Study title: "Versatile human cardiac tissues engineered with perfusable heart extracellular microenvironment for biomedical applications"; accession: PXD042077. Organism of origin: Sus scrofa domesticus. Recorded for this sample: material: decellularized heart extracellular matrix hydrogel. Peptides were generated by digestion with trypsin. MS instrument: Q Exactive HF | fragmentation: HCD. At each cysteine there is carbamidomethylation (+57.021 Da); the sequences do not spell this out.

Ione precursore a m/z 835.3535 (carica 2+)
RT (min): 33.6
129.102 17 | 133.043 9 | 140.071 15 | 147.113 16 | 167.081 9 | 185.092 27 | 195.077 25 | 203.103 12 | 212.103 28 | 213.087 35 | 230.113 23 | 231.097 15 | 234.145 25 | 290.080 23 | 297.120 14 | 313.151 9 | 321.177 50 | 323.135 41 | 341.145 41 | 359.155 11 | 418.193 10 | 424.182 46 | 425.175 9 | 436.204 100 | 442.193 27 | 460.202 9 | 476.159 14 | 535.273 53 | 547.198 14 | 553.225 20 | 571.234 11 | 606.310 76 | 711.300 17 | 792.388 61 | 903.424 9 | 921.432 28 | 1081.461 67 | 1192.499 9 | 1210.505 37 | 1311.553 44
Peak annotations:
y(1)	147.113
y(2)	234.145
y(3)	321.177
y(4)	436.204
y(5)	535.273
y(6)	606.310
y(7)	792.388
y(8)	921.432
y(9)	1081.461
y(10)	1210.505
y(11)	1311.553
b(2)	231.097
b(3)	359.155
b(4)	460.202
y(1)-H2O	129.102
y(4)-H2O	418.193
y(8)-H2O	903.424
y(10)-H2O	1192.499
y(12)-H2O^2+	711.300
b(2)-H2O	213.087
b(3)-H2O	341.145
b(4)-H2O	442.193
b(5)-H2O	571.234
a(2)	203.103
internal TQ-H2O	212.103
internal TQ	230.113
internal EC	290.080
internal CEW	476.159
internal CEWA	547.198
C(cam) immonium	133.043
Best match: ETQTECEWAVDSSK (secure)
Molecular formula: C68H104N18O29S | Theoretical neutral mass: 1668.6937 Da | Mass error: -0.8 ppm | Cleavages seen: 12 of 13 | Neutral mass: 1668.692 Da | Order not shown by the fragments: E1-T2